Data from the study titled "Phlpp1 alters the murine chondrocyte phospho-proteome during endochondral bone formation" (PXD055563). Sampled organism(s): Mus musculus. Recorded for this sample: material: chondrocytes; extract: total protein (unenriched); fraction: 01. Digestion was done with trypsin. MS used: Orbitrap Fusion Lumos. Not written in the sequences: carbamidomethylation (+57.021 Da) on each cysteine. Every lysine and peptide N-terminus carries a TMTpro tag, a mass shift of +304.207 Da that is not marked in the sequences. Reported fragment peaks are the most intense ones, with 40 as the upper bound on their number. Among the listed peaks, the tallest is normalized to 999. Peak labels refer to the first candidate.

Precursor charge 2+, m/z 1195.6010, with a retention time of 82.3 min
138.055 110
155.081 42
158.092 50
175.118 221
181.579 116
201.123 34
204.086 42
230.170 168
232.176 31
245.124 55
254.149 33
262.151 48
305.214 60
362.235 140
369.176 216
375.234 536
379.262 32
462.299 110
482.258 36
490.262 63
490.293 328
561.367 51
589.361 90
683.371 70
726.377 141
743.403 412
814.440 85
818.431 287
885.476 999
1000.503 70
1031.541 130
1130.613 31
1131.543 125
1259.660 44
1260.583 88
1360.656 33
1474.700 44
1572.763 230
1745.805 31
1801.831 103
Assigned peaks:
ion	m/z
y1 +R	175.118
y2 +S	262.151
y3 +L	375.234
y4 +D	490.262
y7 +PGV	743.403
y8 +A	814.440
y9 +A	885.476
y10 +D	1000.503
y11 +M	1131.543
y12 +E	1260.583
y15 +VNV	1572.763
y18 +GGD	1801.831
b1 +G	362.235
b2 +Q	490.293
b3 +V	589.361
b6 +GGD	818.431
b8 +VN	1031.541
b9 +V	1130.613
b10 +E	1259.660
y1-NH3	158.092
y2-NH3	245.124
y7-NH3	726.377
a2	462.299
a3	561.367
int. PG	155.081
int. LS	201.123
int. PGV	254.149
int. PGVD	369.176
int. PGVDL	482.258
tag ion	305.214
Candidate: GQVGGDVNVEMDAAPGVDLSR
Probability correct: 99%
Mods: only the fixed ones; Chemical formula: C93[13C]7H165N27[15N]2O36S; Precursor error: +0.3 ppm; Cleavages seen: 15 of 20; Precursor neutral mass: 2389.187 Da; Residues whose order the peaks leave open: G4-D6, V7-N8, P15-V17